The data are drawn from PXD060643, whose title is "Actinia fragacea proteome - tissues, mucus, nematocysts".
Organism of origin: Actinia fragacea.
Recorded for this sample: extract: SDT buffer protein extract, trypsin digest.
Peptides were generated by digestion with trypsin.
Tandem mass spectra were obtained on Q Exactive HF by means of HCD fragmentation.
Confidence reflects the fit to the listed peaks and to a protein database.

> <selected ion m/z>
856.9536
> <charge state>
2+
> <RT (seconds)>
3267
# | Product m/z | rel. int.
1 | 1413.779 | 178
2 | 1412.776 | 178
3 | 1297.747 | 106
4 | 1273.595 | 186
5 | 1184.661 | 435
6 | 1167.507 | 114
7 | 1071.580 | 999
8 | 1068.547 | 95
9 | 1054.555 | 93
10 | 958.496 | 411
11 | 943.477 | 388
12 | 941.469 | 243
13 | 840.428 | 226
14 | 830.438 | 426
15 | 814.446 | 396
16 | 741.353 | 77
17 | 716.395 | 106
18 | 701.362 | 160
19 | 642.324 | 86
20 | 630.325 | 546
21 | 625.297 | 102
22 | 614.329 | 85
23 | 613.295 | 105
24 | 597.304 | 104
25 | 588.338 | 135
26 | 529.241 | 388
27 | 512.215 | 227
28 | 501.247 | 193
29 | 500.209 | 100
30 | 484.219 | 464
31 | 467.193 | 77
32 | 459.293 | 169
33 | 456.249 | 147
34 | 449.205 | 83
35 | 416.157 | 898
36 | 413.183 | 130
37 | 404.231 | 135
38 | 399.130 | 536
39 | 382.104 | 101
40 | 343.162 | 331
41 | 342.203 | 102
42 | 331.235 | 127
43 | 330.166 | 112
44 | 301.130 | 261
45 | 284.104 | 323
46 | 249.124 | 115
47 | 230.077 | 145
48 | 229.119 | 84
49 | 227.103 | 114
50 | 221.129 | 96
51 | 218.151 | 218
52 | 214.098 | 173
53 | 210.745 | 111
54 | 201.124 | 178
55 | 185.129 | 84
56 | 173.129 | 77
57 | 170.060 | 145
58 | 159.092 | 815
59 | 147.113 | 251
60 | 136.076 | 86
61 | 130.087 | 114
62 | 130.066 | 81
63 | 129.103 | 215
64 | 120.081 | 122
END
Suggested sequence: WNDLILQNQEQLAK
Est. probability: 0.99
Chemical formula: C76H121N21O24
Calculated mass: 1711.8893 Da
Mass error: +1.9 ppm
Bond coverage: 12 of 13
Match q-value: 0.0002
Precursor neutral mass: 1711.893 Da
Annotated peaks: y1 = 147.113; y2 = 218.151; y3 = 331.235; y4 = 459.293; y5 = 588.338; y6 = 716.395; y7 = 830.438; y8 = 958.496; y9 = 1071.580; y10 = 1184.661; y11 = 1297.747; y12 = 1412.776; b2 = 301.130; b3 = 416.157; b4 = 529.241; b5 = 642.324; y1-H2O = 129.103; y1-NH3 = 130.087; y2-NH3 = 201.124; y8-NH3 = 941.469; y9-NH3 = 1054.555; b2-NH3 = 284.104; b3-NH3 = 399.130; b4-NH3 = 512.215; b5-NH3 = 625.297; a4 = 501.247; a5 = 614.329; internal LA = 185.129; internal DL = 229.119; internal ND = 230.077; internal DLI = 342.203; internal NDL = 343.162; internal NDLI = 456.249; internal QNQE = 500.209; W immonium = 159.092; y12 iso1 = 1413.779